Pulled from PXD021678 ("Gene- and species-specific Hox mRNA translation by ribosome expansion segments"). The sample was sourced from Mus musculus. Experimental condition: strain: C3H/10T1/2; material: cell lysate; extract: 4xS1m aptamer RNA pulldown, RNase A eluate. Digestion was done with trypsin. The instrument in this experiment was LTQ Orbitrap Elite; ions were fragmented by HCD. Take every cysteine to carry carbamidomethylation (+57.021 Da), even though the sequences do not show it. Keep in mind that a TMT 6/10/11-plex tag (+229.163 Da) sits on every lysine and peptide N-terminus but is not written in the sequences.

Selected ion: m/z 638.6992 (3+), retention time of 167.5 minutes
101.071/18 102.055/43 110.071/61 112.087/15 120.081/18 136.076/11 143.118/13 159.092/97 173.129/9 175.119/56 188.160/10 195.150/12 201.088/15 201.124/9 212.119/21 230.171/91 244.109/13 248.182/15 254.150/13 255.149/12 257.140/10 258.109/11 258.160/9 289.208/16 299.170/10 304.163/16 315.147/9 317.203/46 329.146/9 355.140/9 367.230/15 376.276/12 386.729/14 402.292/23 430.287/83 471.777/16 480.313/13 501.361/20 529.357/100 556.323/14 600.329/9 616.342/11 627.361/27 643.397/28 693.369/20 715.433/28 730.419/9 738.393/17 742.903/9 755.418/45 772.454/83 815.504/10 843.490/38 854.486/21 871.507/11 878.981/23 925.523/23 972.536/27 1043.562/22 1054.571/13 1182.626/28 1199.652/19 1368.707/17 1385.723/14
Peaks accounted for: immonium Q (101.071), immonium E (102.055), immonium R-NH3 (112.087), immonium W (159.092), y1 (175.119), int. AE (201.088), whole tag (230.171), int. WG (244.109), int. GAE (258.109), a1 (289.208), int. AVQ (299.170), y2 (304.163), int. WGA (315.147), b1 (317.203), int. GAEA (329.146), y6^2 (386.729), a2 (402.292), b2 (430.287), y8^2 (471.777), a3 (501.361), b3 (529.357), y4-NH3 (556.323), y11^2 (600.329), y5-NH3 (627.361), y12^2 (693.369), b4 (715.433), y13^2 (742.903), y6-NH3 (755.418), b5 (772.454), a6 (815.504), b6 (843.490), y7-NH3 (854.486), y7 (871.507), y8-NH3 (925.523), b7 (972.536), b8 (1043.562), y9-NH3 (1054.571), y11-NH3 (1182.626), y11 (1199.652), y12-NH3 (1368.707), y12 (1385.723)
First choice: SLVWGAEAVQALRER (confidence 99%)
Cleavages seen: 11 of 14
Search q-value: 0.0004
Protein's organism: Mus musculus
Neutral mass: 1913.076 Da